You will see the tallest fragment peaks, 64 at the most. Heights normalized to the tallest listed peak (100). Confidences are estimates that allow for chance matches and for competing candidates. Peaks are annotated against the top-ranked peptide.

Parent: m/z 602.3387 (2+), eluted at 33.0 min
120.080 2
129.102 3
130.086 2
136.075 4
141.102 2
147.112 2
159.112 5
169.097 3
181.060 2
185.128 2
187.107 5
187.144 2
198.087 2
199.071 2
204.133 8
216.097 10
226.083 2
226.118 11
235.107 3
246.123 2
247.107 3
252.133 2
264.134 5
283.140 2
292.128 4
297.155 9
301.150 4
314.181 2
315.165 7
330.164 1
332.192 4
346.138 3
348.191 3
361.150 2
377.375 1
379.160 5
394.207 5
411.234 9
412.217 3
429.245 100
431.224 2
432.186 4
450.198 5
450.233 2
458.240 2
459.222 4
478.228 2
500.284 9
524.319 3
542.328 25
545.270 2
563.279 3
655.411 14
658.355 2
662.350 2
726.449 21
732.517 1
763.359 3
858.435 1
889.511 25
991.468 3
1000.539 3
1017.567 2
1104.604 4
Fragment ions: 129.102: y1-H2O, 130.086: y1-NH3, 136.075: Y immonium, 147.112: y1, 159.112: a2, 169.097: b2-H2O, 185.128: AL internal, 187.107: b2, 198.087: SQ-H2O internal, 204.133: y2, 216.097: SQ internal, 226.118: PQ internal, 235.107: YA internal, 264.134: QY-CO internal, 283.140: PQG internal, 292.128: QY internal, 297.155: b3-H2O, 314.181: y3-H2O, 315.165: b3, 332.192: y3, 348.191: YAL internal, 361.150: SQY-H2O internal, 379.160: SQY internal, 411.234: y4-H2O, 412.217: y4-NH3, 429.245: y4, 450.198: SQYA internal, 450.233: a4, 478.228: b4, 542.328: y5, 655.411: y6, 662.350: b6, 726.449: y7, 889.511: y8, 1000.539: b9, 1017.567: y9, 1104.604: y10
Plausible peptides:
#1 VSQYALLPQGK [99%]
Formula: C55H90N14O16
Monoisotopic mass: 1202.6659 Da
Error: -2.6 ppm
Share of listed intensity explained: 82%
Bond coverage: 10 of 10
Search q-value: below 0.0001
Organism: Flavobacterium johnsoniae
Observed mass: 1202.663 Da

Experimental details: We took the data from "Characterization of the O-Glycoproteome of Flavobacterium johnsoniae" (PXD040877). The sample originates from Flavobacterium johnsoniae UW101. The proteins underwent trypsin digestion. The instrument was Orbitrap Fusion Lumos.